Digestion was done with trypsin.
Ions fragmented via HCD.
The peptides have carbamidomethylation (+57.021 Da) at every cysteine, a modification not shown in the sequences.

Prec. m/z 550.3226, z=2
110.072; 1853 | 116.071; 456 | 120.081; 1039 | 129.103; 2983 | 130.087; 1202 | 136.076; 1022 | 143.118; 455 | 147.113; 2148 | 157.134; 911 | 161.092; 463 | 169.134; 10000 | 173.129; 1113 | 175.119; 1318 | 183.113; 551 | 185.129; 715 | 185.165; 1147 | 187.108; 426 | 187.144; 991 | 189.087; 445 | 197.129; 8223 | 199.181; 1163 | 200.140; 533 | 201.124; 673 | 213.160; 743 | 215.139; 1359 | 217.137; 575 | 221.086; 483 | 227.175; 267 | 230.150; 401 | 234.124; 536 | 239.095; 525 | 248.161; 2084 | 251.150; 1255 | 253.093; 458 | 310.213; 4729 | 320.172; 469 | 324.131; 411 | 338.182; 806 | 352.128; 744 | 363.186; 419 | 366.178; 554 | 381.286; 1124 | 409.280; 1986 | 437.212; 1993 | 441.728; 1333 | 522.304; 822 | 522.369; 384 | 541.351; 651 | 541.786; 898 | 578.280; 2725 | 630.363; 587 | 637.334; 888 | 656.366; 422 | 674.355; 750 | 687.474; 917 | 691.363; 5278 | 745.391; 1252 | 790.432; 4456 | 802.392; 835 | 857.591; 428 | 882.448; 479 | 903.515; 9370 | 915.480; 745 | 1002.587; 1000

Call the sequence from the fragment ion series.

The 2+ precursor at m/z 550.3226 corresponds to a neutral mass of 1098.631 Da.

y ions, from the C-terminus, starting at water plus a proton (19.018):
y1 147.113: +128.095 = K
y2 248.161: +101.048 = T
y3 363.186: +115.025 = perhaps D
y5 578.280: +215.094 = a gap that may be N + T, or Q + S (this step gives no order)
y6 691.363: +113.083 = L/I
y7 790.432: +99.069 = V
y8 903.515: +113.083 = L/I
y9 1002.587: +99.072 = V
Last y ion to whole peptide (MH+): 97.05 = P

b series, N-terminal end first, starting from the mass of a proton (1.007):
b2 197.129: +196.122 = a gap that may be P + V (this step gives no order)
b3 310.213: +113.084 = L/I
b4 409.280: +99.067 = V
b5 522.369: +113.089 = L/I

What the steps support is PVLVL[215.094][115.025]TK; they leave the rest open. L = Leu or Ile.

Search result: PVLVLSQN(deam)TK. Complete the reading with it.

- SQ: calculated 215.091, observed 215.094
- N(deam): calculated 115.027, observed 115.025
Total: 1098.628 Da calculated, 1098.631 Da from the precursor.

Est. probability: 95%
Assigned peaks:
y1-H2O: 129.103
y1-NH3: 130.087
y1: 147.113
a2: 169.134
internal-LS-CO: 173.129
internal-LS-H2O: 183.113
internal-VL-CO: 185.165
b2: 197.129
internal-LS: 201.124
internal-VL: 213.160
y2-H2O: 230.150
y2: 248.161
b3: 310.213
y3: 363.186
a4: 381.286
b4: 409.280
b5: 522.369
y5: 578.280
y6: 691.363
y7: 790.432
y8: 903.515
y9: 1002.587